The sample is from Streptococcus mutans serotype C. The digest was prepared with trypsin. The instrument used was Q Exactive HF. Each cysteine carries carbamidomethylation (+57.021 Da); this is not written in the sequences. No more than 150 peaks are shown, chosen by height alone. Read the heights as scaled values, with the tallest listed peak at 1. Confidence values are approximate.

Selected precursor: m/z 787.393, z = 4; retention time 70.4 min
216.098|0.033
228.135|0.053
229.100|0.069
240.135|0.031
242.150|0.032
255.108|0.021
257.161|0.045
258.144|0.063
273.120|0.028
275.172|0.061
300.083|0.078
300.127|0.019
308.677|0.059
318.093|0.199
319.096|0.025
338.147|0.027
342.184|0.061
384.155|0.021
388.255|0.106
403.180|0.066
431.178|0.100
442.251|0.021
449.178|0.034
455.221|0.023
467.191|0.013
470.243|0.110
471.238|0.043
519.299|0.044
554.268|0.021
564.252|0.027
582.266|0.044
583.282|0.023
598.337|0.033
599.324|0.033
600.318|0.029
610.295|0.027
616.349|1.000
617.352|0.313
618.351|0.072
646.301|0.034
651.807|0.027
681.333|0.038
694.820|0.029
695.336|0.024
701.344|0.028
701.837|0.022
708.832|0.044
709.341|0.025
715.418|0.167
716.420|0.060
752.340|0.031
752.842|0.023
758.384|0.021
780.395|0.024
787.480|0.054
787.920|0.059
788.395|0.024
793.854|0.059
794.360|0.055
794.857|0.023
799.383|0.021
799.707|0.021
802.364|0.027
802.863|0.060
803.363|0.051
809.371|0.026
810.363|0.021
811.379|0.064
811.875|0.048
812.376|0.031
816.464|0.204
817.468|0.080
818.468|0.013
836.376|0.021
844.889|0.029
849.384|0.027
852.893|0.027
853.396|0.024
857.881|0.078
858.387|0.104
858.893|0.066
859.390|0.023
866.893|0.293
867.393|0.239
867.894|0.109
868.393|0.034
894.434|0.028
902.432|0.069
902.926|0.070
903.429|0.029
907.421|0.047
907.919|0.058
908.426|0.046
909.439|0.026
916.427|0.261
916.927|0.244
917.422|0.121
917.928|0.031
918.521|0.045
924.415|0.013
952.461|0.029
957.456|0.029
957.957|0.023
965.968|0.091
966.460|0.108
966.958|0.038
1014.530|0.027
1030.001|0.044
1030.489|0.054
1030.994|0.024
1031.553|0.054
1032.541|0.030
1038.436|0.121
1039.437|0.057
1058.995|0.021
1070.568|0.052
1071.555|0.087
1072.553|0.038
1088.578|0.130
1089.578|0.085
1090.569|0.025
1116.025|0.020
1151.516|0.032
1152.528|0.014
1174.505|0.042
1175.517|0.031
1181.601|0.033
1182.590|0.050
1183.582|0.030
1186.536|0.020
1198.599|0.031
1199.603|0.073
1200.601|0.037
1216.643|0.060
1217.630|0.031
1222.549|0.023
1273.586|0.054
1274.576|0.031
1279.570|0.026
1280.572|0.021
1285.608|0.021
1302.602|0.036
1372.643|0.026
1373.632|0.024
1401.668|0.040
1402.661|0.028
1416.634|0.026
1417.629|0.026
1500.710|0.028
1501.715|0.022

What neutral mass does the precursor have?
The neutral mass is 3145.543 Da, from (m/z − 1.00728) × 4.

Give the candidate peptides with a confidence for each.
DSDIKSYNDIAGHSTQVVQGNTTVPMLQK - 99%

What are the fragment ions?
| m/z | ion |
|---|---|
| 216.098 | int(NT) |
| 228.135 | int(QV) |
| 229.100 | int(PM) |
| 242.150 | int(LQ) |
| 255.108 | int(GNT-H2O) |
| 257.161 | y2-H2O |
| 258.144 | y2-NH3 |
| 273.120 | int(GNT) |
| 275.172 | y2 |
| 300.083 | b3-H2O |
| 308.677 | y5++ |
| 318.093 | b3 |
| 319.096 | b3 13C |
| 342.184 | int(PML) |
| 388.255 | y3 |
| 403.180 | a4 |
| 431.178 | b4 |
| 470.243 | int(PMLQ) |
| 519.299 | y4 |
| 599.324 | y5-NH3 |
| 600.318 | y11-NH3++ |
| 616.349 | y5 |
| 617.352 | y5 13C |
| 618.351 | y5 13C2 |
| 646.301 | b6 |
| 708.832 | b13++ |
| 715.418 | y6 |
| 716.420 | y6 13C |
| 752.340 | b14++ |
| 752.842 | b14++ 13C |
| 793.854 | b15-H2O++ |
| 794.360 | b15-H2O++ 13C |
| 794.857 | b15-H2O++ 13C2 |
| 802.863 | b15++ |
| 803.363 | b15++ 13C |
| 809.371 | b7 |
| 811.379 | b23+++ |
| 816.464 | y7 |
| 817.468 | y7 13C |
| 818.468 | y7 13C2 |
| 857.881 | b16-H2O++ |
| 858.387 | b16-NH3++ |
| 858.893 | b16-NH3++ 13C |
| 859.390 | b16-NH3++ 13C2 |
| 866.893 | b16++ |
| 867.393 | b16++ 13C |
| 867.894 | b16++ 13C2 |
| 868.393 | b16++ 13C3 |
| 907.421 | b17-H2O++ |
| 907.919 | b17-NH3++ |
| 908.426 | b17-NH3++ 13C |
| 916.427 | b17++ |
| 916.927 | b17++ 13C |
| 917.422 | b17++ 13C2 |
| 917.928 | b17++ 13C3 |
| 957.456 | b18-NH3++ |
| 957.957 | b18-NH3++ 13C |
| 965.968 | b18++ |
| 1014.530 | y9-NH3 |
| 1030.001 | b19++ |
| 1031.553 | y9 |
| 1038.436 | b9 |
| 1039.437 | b9 13C |
| 1070.568 | y10-H2O |
| 1071.555 | y10-NH3 |
| 1072.553 | y10-NH3 13C |
| 1088.578 | y10 |
| 1089.578 | y10 13C |
| 1151.516 | b10 |
| 1152.528 | b10 13C |
| 1199.603 | y11-NH3 |
| 1200.601 | y11-NH3 13C |
| 1216.643 | y11 |
| 1222.549 | b11 |
| 1279.570 | b12 |
| 1280.572 | b12 13C |
| 1416.634 | b13 |
| 1417.629 | b13 13C |
| 1500.710 | b28++ |

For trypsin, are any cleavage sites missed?
1 in total, after K5.

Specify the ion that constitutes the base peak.
The ion y5 accounts for m/z 616.349: the last 5 residues (PMLQK), charge 1+.

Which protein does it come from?
Amino acid ABC transporter substrate-binding protein (IGS65_008915, A0AAX1K2E1), residues 125 to 153.